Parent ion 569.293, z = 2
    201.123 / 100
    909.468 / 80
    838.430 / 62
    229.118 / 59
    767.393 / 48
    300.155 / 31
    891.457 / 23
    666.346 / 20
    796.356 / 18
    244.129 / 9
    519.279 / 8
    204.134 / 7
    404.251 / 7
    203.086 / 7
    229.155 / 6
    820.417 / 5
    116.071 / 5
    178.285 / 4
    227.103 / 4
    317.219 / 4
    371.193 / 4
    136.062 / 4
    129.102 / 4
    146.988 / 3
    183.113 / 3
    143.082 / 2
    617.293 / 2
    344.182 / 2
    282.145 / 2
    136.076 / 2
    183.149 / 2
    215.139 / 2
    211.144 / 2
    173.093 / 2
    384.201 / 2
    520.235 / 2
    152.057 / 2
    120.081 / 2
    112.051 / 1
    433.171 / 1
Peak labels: y2 +GK at 204.134, y3 +L at 317.219, y4 +S at 404.251, y5 +D at 519.279, y6 +F at 666.346, y7 +T at 767.393, y7++ at 384.201, y8 +A at 838.430, y9 +A at 909.468, b2 +DL at 229.118, b3 +A at 300.155, b4 +A at 371.193, y1-H2O at 129.102, y8-H2O at 820.417, y9-H2O at 891.457, b3-H2O at 282.145, a2 at 201.123, internal AA at 143.082, internal AT at 173.093, internal AAT at 244.129, imm(F) at 120.081
Suggested sequence: DLAATFDSLGK 0.99
Modifications: none | Molecular formula: C50H80N12O18 | Theoretical neutral mass: 1136.5714 Da | Intensity explained: 87% | Bond coverage: 8 of 10 | Source protein: EF-hand domain-containing protein (A0A913WPM8) | Protein positions: 55-65 | Observed mass: 1136.571 Da

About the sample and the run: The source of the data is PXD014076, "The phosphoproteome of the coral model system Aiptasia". Taxon: Exaiptasia diaphana. Phosphoproteomics of the sea anemone Aiptasia comparing aposymbiotic (symbiont-free) and symbiotic anemones. Experimental condition: material: whole anemones; extract: TiO2 phosphopeptide enrichment after high pH fractionation. The peptides come from proteins digested with trypsin. The software merged each recognised isotope cluster into one peak at charge 1.